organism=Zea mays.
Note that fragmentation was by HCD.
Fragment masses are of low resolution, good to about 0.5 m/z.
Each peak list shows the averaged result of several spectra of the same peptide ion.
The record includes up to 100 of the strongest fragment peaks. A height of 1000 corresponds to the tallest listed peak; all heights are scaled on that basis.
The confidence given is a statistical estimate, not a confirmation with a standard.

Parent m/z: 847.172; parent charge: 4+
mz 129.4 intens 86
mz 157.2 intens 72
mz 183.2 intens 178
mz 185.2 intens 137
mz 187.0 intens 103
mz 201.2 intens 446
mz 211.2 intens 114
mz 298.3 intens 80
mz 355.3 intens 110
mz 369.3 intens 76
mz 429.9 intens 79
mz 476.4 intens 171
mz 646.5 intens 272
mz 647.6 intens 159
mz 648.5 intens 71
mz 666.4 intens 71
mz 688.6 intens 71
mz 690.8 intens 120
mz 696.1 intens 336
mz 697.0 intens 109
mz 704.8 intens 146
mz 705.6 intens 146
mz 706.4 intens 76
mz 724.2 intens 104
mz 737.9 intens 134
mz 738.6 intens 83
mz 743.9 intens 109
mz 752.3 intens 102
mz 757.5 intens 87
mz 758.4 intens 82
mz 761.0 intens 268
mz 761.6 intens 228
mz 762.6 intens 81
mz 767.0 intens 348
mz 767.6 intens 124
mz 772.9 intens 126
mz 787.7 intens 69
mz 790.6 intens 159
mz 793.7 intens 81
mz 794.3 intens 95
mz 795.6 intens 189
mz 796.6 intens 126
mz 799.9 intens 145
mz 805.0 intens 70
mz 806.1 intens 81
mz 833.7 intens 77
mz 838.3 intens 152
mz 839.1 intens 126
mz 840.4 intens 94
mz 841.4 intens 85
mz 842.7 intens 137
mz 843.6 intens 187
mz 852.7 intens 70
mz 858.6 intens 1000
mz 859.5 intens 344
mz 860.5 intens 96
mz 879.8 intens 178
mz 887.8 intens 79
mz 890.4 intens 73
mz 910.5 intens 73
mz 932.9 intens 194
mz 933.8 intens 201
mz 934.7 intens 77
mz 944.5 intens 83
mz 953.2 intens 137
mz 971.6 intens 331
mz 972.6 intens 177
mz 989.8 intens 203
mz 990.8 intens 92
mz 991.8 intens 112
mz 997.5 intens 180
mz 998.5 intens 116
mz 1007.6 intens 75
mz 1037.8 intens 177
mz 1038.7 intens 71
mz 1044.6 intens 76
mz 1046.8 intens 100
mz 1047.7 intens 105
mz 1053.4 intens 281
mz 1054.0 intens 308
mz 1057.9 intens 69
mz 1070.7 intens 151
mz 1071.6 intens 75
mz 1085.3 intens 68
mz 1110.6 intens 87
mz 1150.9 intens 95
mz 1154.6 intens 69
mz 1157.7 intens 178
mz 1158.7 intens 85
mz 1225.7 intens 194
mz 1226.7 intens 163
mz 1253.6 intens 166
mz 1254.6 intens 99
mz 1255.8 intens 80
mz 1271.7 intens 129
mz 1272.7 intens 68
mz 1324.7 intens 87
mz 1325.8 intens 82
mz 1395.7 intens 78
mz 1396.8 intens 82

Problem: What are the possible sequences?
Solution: EVGEDGYHVDAVHISIALADHSVLPDGIGSGQK
Match confidence: 0.99

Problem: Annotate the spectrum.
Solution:
* 201.2 = a(2)+
* 429.9 = y(9)++
* 476.4 = y(5)+
* 646.5 = y(7)+
* 696.1 = b(13)-H2O++
* 761.6 = y(8)+ or b(14)++
* 805.0 = b(15)++
* 842.7 = p-H2O++++
* 852.7 = b(16)-H2O++
* 858.6 = y(9)+
* 859.5 = y(9)+ isotope
* 971.6 = y(10)+
* 972.6 = y(10)+ isotope
* 989.8 = y(20)++
* 1037.8 = b(20)-H2O++
* 1046.8 = b(20)++
* 1070.7 = y(11)+
* 1071.6 = y(11)+ isotope
* 1154.6 = b(11)-H2O+
* 1157.7 = y(12)+
* 1271.7 = b(12)+
* 1272.7 = b(12)+ isotope

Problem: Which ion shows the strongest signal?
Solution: m/z: 858.6 | Ion: y(9)+ | Description: the last 9 residues (PDGIGSGQK), charge 1+

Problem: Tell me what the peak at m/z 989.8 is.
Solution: m/z 989.8 is labelled y(20)++, which refers to the last 20 residues (ISIALADHSVLPDGIGSGQK), charge 2+.

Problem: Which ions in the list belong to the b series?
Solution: b12, b15 and b20.

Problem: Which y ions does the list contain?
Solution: y5, y7, y9, y10, y11, y12 and y20.